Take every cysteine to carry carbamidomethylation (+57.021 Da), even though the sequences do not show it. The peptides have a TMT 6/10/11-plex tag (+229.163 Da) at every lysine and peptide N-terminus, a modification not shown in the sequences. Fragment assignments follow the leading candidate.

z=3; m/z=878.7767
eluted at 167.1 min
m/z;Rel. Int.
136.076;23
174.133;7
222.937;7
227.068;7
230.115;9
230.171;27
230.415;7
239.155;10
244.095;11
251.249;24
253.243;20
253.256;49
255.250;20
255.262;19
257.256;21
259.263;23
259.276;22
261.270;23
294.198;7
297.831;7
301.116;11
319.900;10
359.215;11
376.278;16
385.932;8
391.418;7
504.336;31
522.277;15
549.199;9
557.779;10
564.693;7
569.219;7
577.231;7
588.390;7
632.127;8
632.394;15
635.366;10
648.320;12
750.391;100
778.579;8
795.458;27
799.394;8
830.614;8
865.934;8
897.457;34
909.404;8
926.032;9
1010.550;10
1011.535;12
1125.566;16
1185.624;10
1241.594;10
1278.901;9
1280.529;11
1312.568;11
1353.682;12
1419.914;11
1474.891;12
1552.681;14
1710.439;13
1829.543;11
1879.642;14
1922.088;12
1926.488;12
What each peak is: 136.076 is imm(Y) | 230.171 is intact tag | 301.116 is int DQG | 359.215 is b1 | 376.278 is y1 | 504.336 is y2 | 522.277 is b2 | 632.394 is y3 | 635.366 is b3 | 750.391 is b4 | 795.458 is y4 | 897.457 is b5 | 1010.550 is b6 | 1125.566 is b7
Possible peptides:
  EYLDFLDDGEDQGIYQQK (prob. 0.90)
Modified residues: only the fixed ones | Molecular formula: C112[13C]8H178N24[15N]2O40 | Theoretical neutral mass: 2633.2903 Da | Mass error: +6.8 ppm | Share of listed intensity explained: 36% | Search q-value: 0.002 | From protein: DNA replication licensing factor MCM3 (MGAL_10B042590, A0A8B6H8E4) | Protein's organism: Mytilus galloprovincialis | Neutral mass: 2633.308 Da | Order not fixed by the main ion series: D8-I14

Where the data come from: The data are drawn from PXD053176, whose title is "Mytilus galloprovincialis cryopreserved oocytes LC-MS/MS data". The sample was prepared from Mytilus galloprovincialis. Sample details: material: oocytes; multiplexed conditions: seawater control, DMSO 1.5 M, ethylene glycol 1.5 M, each cryoprotectant with flash freezing or monitored slow freezing; fraction: 3. The digest was prepared with trypsin. Instrument for these spectra: LTQ Orbitrap Elite.